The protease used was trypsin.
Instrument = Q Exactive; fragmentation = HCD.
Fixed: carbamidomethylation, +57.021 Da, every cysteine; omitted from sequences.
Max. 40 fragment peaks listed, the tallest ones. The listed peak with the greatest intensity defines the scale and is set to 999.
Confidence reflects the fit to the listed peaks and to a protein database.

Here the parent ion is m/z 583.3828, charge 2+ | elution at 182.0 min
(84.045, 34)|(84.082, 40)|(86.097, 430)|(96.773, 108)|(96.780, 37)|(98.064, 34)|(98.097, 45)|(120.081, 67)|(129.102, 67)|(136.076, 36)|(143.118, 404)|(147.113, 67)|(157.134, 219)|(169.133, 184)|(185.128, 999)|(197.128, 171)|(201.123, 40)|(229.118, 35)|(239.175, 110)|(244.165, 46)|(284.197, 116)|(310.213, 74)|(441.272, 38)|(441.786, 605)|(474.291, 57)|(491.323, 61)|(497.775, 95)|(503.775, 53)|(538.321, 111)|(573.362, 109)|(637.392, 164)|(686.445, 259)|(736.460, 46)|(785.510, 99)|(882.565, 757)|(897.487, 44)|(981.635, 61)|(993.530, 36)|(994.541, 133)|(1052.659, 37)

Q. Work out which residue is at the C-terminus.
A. Lysine (K).

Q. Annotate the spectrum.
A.
- y1 +K, 147.113
- y4 +EVV, 474.291
- y5 +V, 573.362
- y6 +L, 686.445
- y7 +V, 785.510
- y8 +P, 882.565
- y8++, 441.786
- y9 +V, 981.635
- y9++, 491.323
- b2 +IA, 185.128
- b3 +V, 284.197
- y1-H2O, 129.102
- a2, 157.134
- internal-VP-CO, 169.133
- internal-VP, 197.128
- internal-VE-CO, 201.123
- internal-VE, 229.118
- internal-PVL, 310.213
- internal-VLVE, 441.272
- internal-PVLVE, 538.321
- internal-PVLVEV, 637.392
- E-H2O immonium, 84.045
- K-NH3 immonium, 84.082
- L/I immonium, 86.097

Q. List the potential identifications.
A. IAVPVLVEVVK
Estimated confidence: 0.99
Runners-up: n/a

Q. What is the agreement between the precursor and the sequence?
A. The mass error is +2.4 ppm, as the calculated m/z is 583.3814.

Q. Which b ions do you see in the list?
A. b2 and b3.